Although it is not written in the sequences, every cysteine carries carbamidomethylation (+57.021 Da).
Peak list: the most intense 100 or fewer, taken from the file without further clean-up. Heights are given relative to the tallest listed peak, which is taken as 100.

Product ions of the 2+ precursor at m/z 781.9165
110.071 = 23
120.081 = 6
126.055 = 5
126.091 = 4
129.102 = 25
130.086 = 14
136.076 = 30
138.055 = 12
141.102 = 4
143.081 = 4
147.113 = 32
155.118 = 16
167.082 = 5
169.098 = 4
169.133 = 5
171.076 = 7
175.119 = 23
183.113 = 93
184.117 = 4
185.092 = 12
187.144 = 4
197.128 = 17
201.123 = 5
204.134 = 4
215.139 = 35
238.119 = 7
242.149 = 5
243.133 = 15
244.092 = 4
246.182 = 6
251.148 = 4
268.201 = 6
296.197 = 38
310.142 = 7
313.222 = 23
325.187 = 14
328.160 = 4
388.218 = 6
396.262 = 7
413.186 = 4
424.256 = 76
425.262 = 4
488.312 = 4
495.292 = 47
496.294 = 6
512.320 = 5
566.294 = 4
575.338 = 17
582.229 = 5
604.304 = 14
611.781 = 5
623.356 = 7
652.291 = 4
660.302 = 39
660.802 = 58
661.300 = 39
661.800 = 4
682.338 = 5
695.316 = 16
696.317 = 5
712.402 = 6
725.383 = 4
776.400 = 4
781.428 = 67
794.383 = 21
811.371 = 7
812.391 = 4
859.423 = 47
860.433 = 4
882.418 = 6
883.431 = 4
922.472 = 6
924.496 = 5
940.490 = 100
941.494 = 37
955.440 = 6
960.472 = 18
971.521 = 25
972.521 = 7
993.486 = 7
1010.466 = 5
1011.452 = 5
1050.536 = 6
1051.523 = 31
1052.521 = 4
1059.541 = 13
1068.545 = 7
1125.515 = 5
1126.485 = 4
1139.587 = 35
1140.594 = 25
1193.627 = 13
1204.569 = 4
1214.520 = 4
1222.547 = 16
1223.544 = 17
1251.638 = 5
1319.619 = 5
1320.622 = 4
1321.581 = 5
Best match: [Delta:H(2)C(2)]-VGLQAQPMHSELVK, 90%
Theoretical neutral mass: 1561.8286 Da
Share of listed intensity explained: 51%
Backbone bonds with an ion: 12 of 13
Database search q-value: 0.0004
Taxon: Mus musculus
Residues whose order the peaks leave open: P7-M8
Explained peaks: imm(H) = 110.071, b1 = 126.091, y1-H2O = 129.102, y1-NH3 = 130.086, y1 = 147.113, a2 = 155.118, b2 = 183.113, b2 iso1 = 184.117, internal EL-CO = 215.139, internal LQ = 242.149, internal EL = 243.133, y2 = 246.182, a3 = 268.201, b3 = 296.197, internal QAQ = 328.160, a4 = 396.262, b4 = 424.256, b4 iso1 = 425.262, y4 = 488.312, b5 = 495.292, b5 iso1 = 496.294, y5 = 575.338, b6 = 623.356, internal PMHSEL = 695.316, internal PMHSEL iso1 = 696.317, y6 = 712.402, y8-H2O = 922.472, y8 = 940.490, y8 iso1 = 941.494, y9-H2O = 1050.536, y9-NH3 = 1051.523, y9-NH3 iso1 = 1052.521, y9 = 1068.545, y10 = 1139.587, y10 iso1 = 1140.594, b11 = 1204.569

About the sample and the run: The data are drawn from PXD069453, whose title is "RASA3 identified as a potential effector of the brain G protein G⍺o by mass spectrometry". Organism(s): Mus musculus. Proteolysis was carried out with trypsin. The data come from Q Exactive Plus.